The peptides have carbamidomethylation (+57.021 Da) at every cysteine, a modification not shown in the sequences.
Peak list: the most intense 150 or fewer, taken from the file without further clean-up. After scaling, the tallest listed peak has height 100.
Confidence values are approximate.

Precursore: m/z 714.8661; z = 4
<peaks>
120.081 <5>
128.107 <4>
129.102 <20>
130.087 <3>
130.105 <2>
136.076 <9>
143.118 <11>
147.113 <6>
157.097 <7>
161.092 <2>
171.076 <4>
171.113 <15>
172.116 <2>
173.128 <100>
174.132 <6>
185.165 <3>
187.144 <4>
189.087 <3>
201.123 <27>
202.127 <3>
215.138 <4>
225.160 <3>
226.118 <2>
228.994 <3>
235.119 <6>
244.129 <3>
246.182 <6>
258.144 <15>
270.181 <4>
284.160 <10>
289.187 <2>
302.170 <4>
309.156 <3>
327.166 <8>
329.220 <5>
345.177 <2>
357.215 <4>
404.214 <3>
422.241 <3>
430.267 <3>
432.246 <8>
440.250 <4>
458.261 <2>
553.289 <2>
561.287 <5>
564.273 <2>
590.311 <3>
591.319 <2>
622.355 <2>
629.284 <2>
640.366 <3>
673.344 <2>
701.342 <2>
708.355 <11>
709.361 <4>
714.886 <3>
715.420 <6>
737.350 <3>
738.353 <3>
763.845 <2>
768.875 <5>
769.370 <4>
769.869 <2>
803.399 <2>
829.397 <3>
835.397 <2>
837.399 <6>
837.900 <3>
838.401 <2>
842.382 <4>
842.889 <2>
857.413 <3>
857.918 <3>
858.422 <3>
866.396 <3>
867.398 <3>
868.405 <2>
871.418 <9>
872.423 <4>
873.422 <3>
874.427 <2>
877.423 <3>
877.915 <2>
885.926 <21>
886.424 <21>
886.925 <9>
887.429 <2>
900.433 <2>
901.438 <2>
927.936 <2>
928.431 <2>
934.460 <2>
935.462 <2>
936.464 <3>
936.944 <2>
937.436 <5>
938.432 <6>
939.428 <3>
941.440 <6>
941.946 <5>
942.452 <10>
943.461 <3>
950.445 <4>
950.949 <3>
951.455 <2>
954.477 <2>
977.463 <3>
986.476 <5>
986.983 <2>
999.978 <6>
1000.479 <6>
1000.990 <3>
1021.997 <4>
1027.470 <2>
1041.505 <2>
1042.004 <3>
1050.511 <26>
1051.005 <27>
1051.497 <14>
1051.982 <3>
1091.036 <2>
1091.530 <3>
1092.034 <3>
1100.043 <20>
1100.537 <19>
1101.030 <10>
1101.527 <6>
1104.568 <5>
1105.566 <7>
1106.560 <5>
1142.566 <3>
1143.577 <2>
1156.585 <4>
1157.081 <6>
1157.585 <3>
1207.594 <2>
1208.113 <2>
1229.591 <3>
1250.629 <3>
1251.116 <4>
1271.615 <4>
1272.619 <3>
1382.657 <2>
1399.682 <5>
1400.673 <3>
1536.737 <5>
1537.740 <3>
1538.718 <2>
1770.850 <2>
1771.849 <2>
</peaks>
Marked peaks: 942.452 [y8], 1142.566 [y10], 1271.615 [y11], 1399.682 [y12], 1536.737 [y13], 768.875 [y13²⁺], 837.399 [y14²⁺], 1770.850 [y15], 885.926 [y15²⁺], 950.445 [y16²⁺], 999.978 [y17²⁺], 1050.511 [y18²⁺], 1100.043 [y19²⁺], 1156.585 [y20²⁺], 1250.629 [y22²⁺], 201.123 [b2], 258.144 [b3], 357.215 [b4], 1382.657 [y12-NH3], 877.423 [y15-NH3²⁺], 941.440 [y16-H2O²⁺], 1041.505 [y18-H2O²⁺], 1091.036 [y19-H2O²⁺], 1091.530 [y19-NH3²⁺], 640.366 [b7-H2O], 173.128 [a2], 629.284 [internal PHHQE], 120.081 [imm F], 136.076 [imm Y], 174.132 [a2 M+1], 202.127 [b2 M+1], 769.370 [y13²⁺ M+1], 769.869 [y13²⁺ M+2], 837.900 [y14²⁺ M+1], 838.401 [y14²⁺ M+2], 886.424 [y15²⁺ M+1], 886.925 [y15²⁺ M+2], 887.429 [y15²⁺ M+3], 941.946 [y16-H2O²⁺ M+1], 943.461 [y8 M+1], 950.949 [y16²⁺ M+1], 951.455 [y16²⁺ M+2], 1000.479 [y17²⁺ M+1], 1042.004 [y18-H2O²⁺ M+1], 1051.005 [y18²⁺ M+1], 1092.034 [y19-NH3²⁺ M+1], 1100.537 [y19²⁺ M+1], 1101.030 [y19²⁺ M+2], 1101.527 [y19²⁺ M+3], 1143.577 [y10 M+1], 1157.081 [y20²⁺ M+1], 1157.585 [y20²⁺ M+2], 1272.619 [y11 M+1], 1537.740 [y13 M+1], 1771.849 [y15 M+1]
Ranking:
  SLGVSTLVTVEPHHQESLDYFGGEVR, probability 90%
Modified residues: none
Elemental formula: C126H194N34O42
Calculated monoisotopic mass: 2855.4090 Da
Bonds covered: 15 of 25
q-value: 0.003
Neutral mass: 2855.435 Da
Residues whose order the peaks leave open: S1-L2, S5-T6, S17-L18, D19-R26

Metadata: The sample: organism: Metallosphaera javensis and Candidatus Micrarchaeota ARM-1; material: whole cells; treatment: co-culture with symbiont ARM-1. The digestion used trypsin. Instrument used: Orbitrap Exploris 480. Fragmentation used: HCD.